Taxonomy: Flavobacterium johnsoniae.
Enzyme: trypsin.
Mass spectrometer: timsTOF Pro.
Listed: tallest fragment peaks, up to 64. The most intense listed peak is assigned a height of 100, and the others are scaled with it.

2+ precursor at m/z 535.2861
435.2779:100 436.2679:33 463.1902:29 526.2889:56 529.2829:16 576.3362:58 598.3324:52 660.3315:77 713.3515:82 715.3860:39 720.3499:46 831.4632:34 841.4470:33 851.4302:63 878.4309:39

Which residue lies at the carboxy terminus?
Residue: arginine (R).

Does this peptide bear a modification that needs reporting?
Modifications to report: none.

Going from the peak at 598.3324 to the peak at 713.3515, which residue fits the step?
Observed difference: 115.0191. Matching residue: aspartate (D). Residue mass: 115.0269.

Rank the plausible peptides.
- EVKDYFLR | 0.99

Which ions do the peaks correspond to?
{"435.2779": "y3", "598.3324": "y4", "713.3515": "y5", "841.4470": "y6", "878.4309": "b7-NH3", "526.2889": "parent-H2O²⁺"}